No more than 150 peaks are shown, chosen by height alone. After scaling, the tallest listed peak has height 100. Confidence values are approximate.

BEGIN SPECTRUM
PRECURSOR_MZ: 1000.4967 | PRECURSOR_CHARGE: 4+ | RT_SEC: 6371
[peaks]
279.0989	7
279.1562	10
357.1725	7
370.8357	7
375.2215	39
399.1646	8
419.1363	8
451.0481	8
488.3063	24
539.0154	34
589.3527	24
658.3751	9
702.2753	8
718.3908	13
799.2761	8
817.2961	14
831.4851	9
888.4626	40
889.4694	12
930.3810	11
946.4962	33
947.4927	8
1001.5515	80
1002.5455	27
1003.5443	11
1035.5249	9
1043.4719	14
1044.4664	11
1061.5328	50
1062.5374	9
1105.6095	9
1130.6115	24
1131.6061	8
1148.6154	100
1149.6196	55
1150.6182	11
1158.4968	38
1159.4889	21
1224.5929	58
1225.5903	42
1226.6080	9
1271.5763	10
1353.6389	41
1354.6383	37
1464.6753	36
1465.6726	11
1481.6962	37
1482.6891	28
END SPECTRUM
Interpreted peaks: internal YD at 279.0989 | internal VQE at 357.1725 | y3+ at 375.2215 | internal PDW at 399.1646 | internal TSDD at 419.1363 | y4+ at 488.3063 | y5+ at 589.3527 | b6+ at 658.3751 | internal PDWTSD at 702.2753 | y6+ at 718.3908 | y7+ at 831.4851 | b8+ at 888.4626 | b8+ 13C at 889.4694 | y8+ at 946.4962 | y8+ 13C at 947.4927 | y9+ at 1061.5328 | y9+ 13C at 1062.5374 | b10-H2O+ at 1130.6115 | b10-H2O+ 13C at 1131.6061 | b10+ at 1148.6154 | b10+ 13C at 1149.6196 | b10+ 13C2 at 1150.6182 | y10+ at 1224.5929 | y10+ 13C at 1225.5903 | y11+ at 1353.6389 | y11+ 13C at 1354.6383 | y12-NH3+ at 1464.6753 | y12-NH3+ 13C at 1465.6726 | y12+ at 1481.6962 | y12+ 13C at 1482.6891
Ranking:
1. SKIDTLTELFPDWTSDDLIDIVQEYDDLETIIDK - 90%
Mods: none
Molecular formula: C179H276N38O65
Calculated mass: 3997.9460 Da
Bond coverage: 13 of 33
Protein: RNA polymerase II degradation factor 1 (DEF1, P35732)
Organism: Saccharomyces cerevisiae
Measured neutral mass: 3997.958 Da
Order not shown by the fragments: S1-L6, T7-E8, L9-F10, P11-V22, I32-K34

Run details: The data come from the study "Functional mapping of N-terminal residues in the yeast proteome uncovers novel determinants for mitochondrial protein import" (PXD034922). Sample origin: Saccharomyces cerevisiae. Sample conditions: strain: BY4741; material: cells; genotype: ARD1-protein A tagged; treatment: bait Ard1p (NatA); extract: IgG affinity purification of translating ribosomes (sel-TRAP). Proteins were proteolysed with trypsin. Which instrument and fragmentation? Q Exactive and HCD.